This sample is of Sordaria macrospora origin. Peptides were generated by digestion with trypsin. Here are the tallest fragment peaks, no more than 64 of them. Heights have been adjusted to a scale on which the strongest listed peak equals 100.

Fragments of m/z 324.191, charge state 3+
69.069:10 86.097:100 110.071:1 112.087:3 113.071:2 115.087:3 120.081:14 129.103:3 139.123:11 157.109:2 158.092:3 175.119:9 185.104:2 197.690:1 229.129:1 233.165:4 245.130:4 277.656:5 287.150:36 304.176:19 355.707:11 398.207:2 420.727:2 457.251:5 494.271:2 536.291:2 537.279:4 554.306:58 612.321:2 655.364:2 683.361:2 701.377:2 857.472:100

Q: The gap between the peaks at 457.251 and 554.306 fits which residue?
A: The distance between the peaks is 97.055, which fits the residue mass of proline (P), 97.053.

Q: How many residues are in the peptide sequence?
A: It contains 8 residues.

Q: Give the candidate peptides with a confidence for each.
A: IFRPPNAR (0.99)

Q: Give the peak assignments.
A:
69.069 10 ?
86.097 100 immonium L/I
110.071 1 ?
112.087 3 immonium R-17
113.071 2 ?
115.087 3 ?
120.081 14 immonium F
129.103 3 ?
139.123 11 ?
157.109 2 y1-18
158.092 3 y1-17
175.119 9 y1
185.104 2 ?
197.690 1 ?
229.129 1 y4(2+)
233.165 4 a2
245.130 4 ?
277.656 5 y5(2+)
287.150 36 ?
304.176 19 int. FR
355.707 11 y6(2+)
398.207 2 ?
420.727 2 y7-17(2+)
457.251 5 y4
494.271 2 ?
536.291 2 ?
537.279 4 y5-17
554.306 58 y5
612.321 2 ?
655.364 2 ?
683.361 2 ?
701.377 2 ?
857.472 100 y7

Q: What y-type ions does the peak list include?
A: y1, y4, y5, y6 and y7.